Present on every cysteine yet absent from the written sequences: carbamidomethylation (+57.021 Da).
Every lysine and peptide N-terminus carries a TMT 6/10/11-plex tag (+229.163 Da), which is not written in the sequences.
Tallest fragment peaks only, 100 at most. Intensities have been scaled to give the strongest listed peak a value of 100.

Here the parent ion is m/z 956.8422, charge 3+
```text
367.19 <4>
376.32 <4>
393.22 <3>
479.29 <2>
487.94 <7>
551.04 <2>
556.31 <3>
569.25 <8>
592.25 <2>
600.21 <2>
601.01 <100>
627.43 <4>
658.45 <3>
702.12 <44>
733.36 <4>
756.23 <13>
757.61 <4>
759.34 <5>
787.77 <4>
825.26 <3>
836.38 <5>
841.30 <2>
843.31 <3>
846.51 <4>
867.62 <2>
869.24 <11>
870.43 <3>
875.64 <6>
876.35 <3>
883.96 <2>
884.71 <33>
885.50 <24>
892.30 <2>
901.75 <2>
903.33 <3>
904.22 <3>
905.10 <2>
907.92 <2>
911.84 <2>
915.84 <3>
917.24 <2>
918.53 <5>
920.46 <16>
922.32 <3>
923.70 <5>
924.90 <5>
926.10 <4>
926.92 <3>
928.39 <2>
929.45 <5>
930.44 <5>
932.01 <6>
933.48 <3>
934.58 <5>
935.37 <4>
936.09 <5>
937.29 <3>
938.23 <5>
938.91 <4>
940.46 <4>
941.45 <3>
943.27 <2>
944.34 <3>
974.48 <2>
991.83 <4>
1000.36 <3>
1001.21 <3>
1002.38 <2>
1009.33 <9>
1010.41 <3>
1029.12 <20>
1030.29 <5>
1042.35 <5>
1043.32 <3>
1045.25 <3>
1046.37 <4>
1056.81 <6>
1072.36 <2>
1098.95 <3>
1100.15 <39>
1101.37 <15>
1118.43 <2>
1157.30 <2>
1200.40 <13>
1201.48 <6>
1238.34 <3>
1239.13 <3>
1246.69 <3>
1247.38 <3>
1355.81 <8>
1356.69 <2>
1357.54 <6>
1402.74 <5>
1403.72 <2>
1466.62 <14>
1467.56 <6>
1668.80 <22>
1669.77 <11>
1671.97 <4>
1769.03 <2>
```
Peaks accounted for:
733.36: y2
846.51: y3
974.48: y4
1200.40: y6
601.01: y6++
1402.74: y8
702.12: y8++
759.34: y9++
787.77: y10++
836.38: y11++
884.71: y12++
920.46: y13++
1000.36: y14++
756.23: b4
869.24: b5
1029.12: b6
1100.15: b7
1466.62: b11
1668.80: b13
870.43: b5 M+1
1030.29: b6 M+1
1201.48: y6 M+1
1403.72: y8 M+1
1467.56: b11 M+1
1669.77: b13 M+1
Sequence: YYAELCAPPGN[Deamidated]SDPEQLKK
Chance of being right: 0.99
Modifications: deamidation on N11; Formula: C120[13C]12H205N26[15N]3O39S; Calculated monoisotopic mass: 2867.4984 Da; Explained intensity: 56%; Bond coverage: 12 of 18; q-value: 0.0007; Protein: Phosphopentomutase (PGM2, Q96G03); Organism: Homo sapiens; Measured neutral mass: 2867.505 Da; Order not fixed by the main ion series: Y1-E4, S12-D13, P14-E15

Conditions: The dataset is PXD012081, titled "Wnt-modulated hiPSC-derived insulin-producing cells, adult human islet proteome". Organism of origin: Homo sapiens. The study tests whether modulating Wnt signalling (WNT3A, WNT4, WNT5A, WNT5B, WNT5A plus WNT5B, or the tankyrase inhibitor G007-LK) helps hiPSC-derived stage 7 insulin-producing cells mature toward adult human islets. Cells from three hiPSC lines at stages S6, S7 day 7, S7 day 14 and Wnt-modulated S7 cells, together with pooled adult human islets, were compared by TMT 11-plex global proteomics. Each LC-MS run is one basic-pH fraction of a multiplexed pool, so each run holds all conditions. The digestion used trypsin. Data were collected with CID fragmentation on Orbitrap Fusion. The fragment scans are low resolution (about ±0.5 m/z).